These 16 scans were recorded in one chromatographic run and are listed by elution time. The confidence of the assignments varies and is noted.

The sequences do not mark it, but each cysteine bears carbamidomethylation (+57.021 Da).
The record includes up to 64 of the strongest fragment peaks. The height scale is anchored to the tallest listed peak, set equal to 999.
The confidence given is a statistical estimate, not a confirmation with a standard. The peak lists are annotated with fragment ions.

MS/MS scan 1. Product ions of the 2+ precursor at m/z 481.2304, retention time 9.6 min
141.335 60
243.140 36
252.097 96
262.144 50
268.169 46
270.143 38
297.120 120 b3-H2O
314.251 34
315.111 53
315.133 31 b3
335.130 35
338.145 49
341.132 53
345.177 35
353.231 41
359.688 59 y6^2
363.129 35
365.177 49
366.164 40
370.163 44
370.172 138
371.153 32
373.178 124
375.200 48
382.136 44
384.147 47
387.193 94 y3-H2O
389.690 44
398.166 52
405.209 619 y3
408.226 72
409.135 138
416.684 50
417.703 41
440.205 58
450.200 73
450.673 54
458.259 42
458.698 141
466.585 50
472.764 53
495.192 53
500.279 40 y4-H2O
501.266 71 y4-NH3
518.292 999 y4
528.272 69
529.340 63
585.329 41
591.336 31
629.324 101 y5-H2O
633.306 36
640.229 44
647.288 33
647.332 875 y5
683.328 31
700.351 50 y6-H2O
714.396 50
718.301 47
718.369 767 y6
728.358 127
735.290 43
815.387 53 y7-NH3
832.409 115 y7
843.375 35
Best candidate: ENAELE(+14.02)SR
Match confidence: 85%
Runners-up: something unlisted (15%)
Elemental formula: C38H64N12O17
Cleavages seen: 5 of 7

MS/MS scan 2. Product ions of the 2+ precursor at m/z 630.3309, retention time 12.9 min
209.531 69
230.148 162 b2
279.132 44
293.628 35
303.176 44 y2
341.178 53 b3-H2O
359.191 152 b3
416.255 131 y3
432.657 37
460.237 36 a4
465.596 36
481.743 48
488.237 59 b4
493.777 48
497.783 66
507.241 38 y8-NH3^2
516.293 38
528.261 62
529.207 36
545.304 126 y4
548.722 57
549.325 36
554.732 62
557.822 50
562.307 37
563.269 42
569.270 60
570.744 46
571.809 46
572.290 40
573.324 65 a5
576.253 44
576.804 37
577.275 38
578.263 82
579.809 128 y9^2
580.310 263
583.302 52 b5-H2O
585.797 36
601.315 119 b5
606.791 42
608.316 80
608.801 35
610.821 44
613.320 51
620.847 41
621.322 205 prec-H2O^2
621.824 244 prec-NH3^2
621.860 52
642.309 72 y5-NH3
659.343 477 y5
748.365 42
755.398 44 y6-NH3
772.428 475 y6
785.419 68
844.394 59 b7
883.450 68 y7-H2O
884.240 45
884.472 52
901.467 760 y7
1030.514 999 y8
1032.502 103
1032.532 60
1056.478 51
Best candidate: TKEEINELNR(+14.02)
Match confidence: 85%
Runners-up: something unlisted (15%)
Elemental formula: C52H90N16O20
Cleavages seen: 8 of 9

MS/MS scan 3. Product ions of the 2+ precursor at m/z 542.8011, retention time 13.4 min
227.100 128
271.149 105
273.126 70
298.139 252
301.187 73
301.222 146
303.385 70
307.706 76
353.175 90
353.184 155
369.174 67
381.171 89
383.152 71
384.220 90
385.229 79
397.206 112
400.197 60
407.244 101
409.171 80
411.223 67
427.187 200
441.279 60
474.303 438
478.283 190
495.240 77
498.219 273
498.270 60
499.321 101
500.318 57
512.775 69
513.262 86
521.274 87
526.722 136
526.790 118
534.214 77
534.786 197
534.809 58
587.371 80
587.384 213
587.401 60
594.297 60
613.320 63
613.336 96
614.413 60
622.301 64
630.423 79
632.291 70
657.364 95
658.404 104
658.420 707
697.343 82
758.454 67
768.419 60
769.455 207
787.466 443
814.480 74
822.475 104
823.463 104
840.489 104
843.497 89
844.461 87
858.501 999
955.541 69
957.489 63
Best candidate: none found

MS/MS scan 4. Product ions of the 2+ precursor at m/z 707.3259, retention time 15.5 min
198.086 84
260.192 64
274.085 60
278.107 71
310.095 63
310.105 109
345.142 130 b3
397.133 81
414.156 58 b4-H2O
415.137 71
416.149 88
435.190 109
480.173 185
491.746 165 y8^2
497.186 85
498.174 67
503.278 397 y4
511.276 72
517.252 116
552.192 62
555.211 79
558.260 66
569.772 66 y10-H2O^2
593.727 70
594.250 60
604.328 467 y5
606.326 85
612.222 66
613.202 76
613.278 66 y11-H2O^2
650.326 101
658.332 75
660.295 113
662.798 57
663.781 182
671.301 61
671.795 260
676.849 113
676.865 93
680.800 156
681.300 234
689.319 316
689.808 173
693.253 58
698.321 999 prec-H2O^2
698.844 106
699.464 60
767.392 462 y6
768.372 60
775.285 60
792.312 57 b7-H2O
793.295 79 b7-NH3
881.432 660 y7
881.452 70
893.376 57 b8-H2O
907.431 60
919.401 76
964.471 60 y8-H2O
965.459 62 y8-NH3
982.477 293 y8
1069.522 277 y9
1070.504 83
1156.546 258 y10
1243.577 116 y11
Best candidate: (+42.01)-QSSSTNYTNELK
Match confidence: 90%
Runners-up: none in contention
Elemental formula: C58H92N16O25
Cleavages seen: 8 of 11
Protein: LIM domain and actin-binding protein 1 (LIMA1, Q9UHB6)
Species: Homo sapiens

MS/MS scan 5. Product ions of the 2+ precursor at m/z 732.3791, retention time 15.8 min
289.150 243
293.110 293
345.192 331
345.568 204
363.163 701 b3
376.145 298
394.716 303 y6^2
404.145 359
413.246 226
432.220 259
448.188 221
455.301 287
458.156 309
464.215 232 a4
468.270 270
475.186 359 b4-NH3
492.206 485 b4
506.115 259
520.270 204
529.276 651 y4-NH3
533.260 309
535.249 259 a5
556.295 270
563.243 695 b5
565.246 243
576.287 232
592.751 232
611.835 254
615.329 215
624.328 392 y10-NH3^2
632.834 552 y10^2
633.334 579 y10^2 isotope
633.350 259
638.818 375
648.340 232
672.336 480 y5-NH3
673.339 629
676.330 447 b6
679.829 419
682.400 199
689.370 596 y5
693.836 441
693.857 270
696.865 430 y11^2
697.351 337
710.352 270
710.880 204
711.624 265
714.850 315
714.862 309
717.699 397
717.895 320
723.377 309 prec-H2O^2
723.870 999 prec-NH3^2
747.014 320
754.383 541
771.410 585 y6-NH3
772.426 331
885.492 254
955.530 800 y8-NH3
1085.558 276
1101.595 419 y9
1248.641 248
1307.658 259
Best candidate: AQYEALVE(+14.02)TNRR
Match confidence: 75%
Runners-up: AQYEALVETNR(+14.02)R (10%)
Same sequence; the site is what is uncertain.

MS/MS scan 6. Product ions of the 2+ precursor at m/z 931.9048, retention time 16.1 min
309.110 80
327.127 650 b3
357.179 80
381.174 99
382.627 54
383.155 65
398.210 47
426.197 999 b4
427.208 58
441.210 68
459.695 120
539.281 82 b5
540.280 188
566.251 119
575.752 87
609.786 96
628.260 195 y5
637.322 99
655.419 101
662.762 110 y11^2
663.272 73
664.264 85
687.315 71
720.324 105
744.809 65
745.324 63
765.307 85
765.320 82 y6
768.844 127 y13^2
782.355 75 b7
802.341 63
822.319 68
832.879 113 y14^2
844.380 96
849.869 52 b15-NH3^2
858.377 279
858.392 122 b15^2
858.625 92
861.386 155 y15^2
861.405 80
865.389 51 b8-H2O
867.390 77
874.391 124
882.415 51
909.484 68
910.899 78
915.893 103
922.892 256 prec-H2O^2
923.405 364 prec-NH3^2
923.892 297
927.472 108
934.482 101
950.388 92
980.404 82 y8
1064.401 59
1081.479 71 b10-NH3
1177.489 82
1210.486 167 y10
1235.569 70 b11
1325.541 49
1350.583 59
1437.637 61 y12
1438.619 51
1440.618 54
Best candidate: (+26.02)-DGQVINETSQHHDDLE
Match confidence: 90%
Runners-up: none in contention
Cleavages seen: 11 of 15
Protein: Vimentin (VIM, P08670)
Species: Homo sapiens

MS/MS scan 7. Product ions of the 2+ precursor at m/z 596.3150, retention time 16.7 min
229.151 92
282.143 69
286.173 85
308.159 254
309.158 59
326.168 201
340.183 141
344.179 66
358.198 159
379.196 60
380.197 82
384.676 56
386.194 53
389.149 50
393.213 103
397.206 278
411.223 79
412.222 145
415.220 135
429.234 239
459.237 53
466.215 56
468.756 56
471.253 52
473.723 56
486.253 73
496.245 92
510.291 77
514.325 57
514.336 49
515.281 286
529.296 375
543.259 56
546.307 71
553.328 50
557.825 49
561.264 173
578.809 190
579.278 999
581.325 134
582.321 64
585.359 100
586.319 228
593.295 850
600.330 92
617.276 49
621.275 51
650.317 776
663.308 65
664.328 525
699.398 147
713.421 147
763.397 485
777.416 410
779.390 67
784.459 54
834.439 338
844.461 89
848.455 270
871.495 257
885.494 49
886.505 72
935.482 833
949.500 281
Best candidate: unassigned

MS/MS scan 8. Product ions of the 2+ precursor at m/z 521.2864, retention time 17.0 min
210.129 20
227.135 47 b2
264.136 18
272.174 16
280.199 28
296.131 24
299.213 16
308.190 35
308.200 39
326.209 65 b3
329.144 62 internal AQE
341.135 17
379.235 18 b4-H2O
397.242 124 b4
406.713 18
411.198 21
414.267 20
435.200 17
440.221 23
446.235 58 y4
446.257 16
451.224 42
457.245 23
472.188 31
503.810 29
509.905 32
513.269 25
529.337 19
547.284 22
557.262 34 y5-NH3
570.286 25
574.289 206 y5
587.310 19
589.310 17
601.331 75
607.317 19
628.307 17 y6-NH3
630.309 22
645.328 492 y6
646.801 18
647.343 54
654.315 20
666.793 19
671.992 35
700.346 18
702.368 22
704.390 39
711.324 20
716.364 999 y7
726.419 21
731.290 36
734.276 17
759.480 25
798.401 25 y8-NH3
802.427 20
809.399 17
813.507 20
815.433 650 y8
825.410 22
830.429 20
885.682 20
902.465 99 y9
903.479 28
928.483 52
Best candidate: (+26.02)-LSVAAQEAAR
Match confidence: 80%
Runners-up: something unlisted (20%)

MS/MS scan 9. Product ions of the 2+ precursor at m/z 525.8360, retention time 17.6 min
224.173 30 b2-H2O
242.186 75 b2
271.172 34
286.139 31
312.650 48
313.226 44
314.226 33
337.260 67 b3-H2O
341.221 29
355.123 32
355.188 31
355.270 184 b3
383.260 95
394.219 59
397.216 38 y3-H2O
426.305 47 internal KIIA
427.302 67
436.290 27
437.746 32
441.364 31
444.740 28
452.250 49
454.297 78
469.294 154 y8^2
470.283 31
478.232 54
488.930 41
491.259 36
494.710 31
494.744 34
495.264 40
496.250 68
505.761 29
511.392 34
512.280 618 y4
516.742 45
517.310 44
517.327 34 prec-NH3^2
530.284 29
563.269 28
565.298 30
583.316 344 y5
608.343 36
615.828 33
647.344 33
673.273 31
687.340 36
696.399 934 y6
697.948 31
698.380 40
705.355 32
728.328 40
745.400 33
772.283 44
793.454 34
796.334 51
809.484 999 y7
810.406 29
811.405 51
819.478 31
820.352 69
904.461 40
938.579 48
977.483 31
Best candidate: IKIIAPPE(+14.02)R
Match confidence: 80%
Runners-up: IKIIAPPER(+14.02) (5%); something unlisted (15%)
Same sequence; the site is what is uncertain.

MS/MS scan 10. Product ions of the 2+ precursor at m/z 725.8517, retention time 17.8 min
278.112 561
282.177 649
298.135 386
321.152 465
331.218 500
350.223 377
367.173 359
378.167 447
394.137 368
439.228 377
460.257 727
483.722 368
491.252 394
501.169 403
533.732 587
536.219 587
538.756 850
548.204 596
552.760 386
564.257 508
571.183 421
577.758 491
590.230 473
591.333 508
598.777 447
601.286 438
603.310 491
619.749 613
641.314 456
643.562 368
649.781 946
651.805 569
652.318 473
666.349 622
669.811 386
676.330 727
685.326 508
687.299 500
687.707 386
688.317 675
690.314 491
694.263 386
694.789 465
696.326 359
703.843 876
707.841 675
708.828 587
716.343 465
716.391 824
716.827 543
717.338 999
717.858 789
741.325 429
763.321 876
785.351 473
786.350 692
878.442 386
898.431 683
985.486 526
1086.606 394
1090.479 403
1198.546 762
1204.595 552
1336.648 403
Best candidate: no reliable match

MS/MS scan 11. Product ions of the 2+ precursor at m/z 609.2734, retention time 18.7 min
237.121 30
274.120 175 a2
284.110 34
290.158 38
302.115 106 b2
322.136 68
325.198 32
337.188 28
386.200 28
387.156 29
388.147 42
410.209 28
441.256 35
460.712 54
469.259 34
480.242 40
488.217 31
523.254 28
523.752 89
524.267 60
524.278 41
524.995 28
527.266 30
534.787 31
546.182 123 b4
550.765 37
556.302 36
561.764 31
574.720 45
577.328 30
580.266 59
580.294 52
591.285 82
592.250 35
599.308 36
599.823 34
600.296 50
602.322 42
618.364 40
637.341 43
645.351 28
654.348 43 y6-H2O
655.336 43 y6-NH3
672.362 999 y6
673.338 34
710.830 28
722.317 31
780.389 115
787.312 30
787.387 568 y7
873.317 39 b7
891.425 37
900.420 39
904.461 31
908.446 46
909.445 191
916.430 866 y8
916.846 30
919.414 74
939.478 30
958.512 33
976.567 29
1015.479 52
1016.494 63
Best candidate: (+42.01)-CVEDPETGLR
Match confidence: 40%
Runners-up: something unlisted (60%)

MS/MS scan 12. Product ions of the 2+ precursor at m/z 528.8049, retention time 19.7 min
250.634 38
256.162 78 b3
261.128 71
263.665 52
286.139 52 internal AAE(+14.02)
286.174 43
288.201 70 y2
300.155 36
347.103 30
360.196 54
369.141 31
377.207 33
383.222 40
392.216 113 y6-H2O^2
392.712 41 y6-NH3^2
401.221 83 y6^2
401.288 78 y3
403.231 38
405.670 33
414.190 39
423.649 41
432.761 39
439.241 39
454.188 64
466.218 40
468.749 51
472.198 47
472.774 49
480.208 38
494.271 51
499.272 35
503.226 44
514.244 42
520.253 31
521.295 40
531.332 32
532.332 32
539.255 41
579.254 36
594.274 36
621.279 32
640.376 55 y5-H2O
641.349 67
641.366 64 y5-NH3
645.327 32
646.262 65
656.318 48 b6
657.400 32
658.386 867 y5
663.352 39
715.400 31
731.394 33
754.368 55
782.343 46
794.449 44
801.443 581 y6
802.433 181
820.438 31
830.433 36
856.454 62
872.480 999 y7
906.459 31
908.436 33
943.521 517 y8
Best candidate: LAAE(+14.02)QELIR
Match confidence: 90%
Runners-up: none in contention
Elemental formula: C46H81N13O15
Cleavages seen: 6 of 8
Protein: Plectin (PLEC, Q15149)
Species: Homo sapiens

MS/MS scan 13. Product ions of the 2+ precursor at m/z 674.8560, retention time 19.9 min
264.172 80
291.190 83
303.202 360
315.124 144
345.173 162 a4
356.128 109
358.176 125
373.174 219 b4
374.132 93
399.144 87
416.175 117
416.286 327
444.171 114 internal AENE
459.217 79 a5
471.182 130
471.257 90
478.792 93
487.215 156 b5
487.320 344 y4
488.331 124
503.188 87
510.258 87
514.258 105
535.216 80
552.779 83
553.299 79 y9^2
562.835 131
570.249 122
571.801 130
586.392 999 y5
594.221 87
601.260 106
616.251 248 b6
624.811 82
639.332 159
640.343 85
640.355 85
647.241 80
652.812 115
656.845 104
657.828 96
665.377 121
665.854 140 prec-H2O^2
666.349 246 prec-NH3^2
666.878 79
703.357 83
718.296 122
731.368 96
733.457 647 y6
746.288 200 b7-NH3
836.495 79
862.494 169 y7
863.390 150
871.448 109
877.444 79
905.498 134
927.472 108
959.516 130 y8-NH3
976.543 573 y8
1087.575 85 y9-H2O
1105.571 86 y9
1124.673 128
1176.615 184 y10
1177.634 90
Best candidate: TAAENEFVGLK(+42.01)K
Match confidence: 75%
Runners-up: TAAENEFVGLKK(+42.01) (15%); something unlisted (10%)
Same sequence; the site is what is uncertain.
Protein: Keratin, type II cytoskeletal 2 oral (KRT76, Q01546)
Species: Homo sapiens

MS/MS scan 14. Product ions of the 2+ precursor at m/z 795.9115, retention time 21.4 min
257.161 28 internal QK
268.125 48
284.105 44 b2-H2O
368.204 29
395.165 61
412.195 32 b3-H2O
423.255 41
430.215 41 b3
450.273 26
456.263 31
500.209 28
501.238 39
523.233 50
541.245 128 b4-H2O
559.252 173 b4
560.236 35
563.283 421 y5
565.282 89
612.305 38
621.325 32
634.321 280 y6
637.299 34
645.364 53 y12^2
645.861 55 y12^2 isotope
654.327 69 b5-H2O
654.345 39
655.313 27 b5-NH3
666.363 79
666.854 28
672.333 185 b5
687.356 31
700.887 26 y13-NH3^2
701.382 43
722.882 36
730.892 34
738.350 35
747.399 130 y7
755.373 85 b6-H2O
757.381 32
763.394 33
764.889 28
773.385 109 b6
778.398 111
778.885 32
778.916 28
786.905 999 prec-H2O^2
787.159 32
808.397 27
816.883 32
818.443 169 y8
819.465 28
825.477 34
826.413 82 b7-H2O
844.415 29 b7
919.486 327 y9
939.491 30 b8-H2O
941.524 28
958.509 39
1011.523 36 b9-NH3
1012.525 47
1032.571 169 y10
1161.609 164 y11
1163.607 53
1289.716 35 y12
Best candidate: (+26.02)-M(+15.99)QKEITALAPSTMK
Match confidence: 80%
Runners-up: something unlisted (20%)

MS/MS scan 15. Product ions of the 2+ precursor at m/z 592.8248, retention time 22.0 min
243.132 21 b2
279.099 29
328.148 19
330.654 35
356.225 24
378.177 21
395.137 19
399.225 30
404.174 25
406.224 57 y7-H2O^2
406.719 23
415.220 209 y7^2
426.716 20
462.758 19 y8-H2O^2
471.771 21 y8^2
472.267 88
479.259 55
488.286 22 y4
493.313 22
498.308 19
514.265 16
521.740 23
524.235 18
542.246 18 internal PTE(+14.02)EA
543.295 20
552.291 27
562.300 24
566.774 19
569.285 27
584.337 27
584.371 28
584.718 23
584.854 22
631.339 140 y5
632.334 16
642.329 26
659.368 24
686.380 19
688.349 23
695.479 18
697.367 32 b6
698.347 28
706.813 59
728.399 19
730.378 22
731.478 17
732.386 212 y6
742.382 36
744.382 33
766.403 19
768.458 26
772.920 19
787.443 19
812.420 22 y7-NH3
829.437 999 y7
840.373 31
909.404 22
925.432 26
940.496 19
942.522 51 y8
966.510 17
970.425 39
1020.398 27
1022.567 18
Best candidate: ELIPTE(+14.02)EALR
Match confidence: 85%
Runners-up: something unlisted (15%)
Elemental formula: C52H89N13O18
Cleavages seen: 5 of 9
Protein: Plectin (PLEC, Q15149)
Species: Homo sapiens

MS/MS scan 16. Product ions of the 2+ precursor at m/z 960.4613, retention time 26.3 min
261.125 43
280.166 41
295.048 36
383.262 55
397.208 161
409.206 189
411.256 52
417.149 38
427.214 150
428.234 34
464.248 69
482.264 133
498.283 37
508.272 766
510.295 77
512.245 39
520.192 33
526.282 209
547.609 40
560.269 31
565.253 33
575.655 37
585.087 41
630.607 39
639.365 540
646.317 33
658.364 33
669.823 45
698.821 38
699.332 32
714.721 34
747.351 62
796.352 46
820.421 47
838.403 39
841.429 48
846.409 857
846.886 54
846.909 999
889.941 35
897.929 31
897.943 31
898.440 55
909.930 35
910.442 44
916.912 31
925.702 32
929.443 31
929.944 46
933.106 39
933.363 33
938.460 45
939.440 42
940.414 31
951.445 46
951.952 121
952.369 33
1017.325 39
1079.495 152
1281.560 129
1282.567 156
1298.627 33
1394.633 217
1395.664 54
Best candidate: unidentified

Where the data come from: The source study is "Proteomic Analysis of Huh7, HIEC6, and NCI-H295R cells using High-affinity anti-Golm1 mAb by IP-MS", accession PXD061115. The sample under study is from Homo sapiens. Enzymatic digestion was performed using trypsin. Data acquired on Bruker Daltonics timsTOF series.